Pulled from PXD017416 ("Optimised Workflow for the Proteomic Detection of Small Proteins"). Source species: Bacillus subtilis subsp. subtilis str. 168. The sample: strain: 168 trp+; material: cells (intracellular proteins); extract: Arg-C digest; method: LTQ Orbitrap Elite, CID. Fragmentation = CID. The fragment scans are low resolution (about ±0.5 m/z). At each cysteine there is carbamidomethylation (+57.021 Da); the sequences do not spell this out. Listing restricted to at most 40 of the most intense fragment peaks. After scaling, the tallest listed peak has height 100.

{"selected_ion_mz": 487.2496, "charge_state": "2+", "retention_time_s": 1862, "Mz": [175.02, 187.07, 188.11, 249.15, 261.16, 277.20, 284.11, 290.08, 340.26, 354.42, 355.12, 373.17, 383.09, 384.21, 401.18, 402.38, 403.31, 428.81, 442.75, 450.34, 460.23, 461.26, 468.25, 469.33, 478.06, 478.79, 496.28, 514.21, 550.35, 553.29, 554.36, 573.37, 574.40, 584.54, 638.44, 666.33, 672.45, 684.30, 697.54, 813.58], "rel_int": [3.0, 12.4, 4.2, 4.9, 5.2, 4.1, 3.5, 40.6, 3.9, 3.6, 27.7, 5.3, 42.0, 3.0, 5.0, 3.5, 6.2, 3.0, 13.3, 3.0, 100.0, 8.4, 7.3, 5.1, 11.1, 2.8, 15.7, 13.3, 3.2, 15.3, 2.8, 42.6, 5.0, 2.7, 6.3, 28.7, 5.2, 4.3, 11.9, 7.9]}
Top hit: EGDVLGIDR - secure, 99%
Mods: none
Chemical formula: C40H68N12O16
Protein match: Transketolase (tkt, P45694)
Observed mass: 972.485 Da
Termini: one end was not made by the enzyme
Matched peaks:
175.02 → y(1)
290.08 → y(2)
403.31 → y(3)
460.23 → y(4)
573.37 → y(5)
672.45 → y(6)
187.07 → b(2)
401.18 → b(4)
514.21 → b(5)
684.30 → b(7)
284.11 → b(3)-H2O
383.09 → b(4)-H2O
496.28 → b(5)-H2O
553.29 → b(6)-H2O
666.33 → b(7)-H2O
373.17 → a(4)
478.06 → p-H2O++
384.21 → b(4)-H2O M+1
461.26 → y(4) M+1
554.36 → b(6)-H2O M+1
574.40 → y(5) M+1